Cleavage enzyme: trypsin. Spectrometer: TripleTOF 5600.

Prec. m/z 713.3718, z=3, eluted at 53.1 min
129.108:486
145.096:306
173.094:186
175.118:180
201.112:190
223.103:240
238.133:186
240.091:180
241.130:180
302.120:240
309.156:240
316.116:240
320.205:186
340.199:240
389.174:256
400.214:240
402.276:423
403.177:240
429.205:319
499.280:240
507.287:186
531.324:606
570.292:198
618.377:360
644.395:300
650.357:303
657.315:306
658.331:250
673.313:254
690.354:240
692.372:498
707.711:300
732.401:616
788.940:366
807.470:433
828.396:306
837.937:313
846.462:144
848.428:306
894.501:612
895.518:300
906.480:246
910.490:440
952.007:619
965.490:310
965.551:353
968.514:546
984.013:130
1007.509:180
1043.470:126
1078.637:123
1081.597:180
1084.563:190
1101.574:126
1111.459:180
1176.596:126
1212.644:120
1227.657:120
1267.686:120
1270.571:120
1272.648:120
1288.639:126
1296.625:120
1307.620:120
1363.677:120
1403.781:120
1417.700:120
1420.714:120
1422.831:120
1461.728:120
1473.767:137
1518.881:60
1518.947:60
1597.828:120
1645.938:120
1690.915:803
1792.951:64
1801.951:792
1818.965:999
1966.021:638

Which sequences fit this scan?
1. ATM[+15.9949]QNLNDRLASYLEKVR 0.99

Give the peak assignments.
1818.97 y15, 1690.92 y14, 1801.95 y15-NH3, 1966.02 y16, 732.40 y12^2+, 894.50 y7, 531.32 y4, 807.47 y6, 402.28 y3, 788.94 y13^2+, 965.55 y8, 145.10 a2, 657.32 b6-H2O, 707.71 parent-NH3^3+, 302.12 b3-H2O, 173.09 b2, 175.12 y1, 1043.47 b9-NH3, 1078.64 y9

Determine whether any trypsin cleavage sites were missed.
The number of missed sites is 2: after R9 and K16.

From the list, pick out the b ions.
b2.

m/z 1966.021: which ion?
The peak at m/z 1966.021 comes from y16, that is, the last 16 residues (MQNLNDRLASYLEKVR), charge 1+.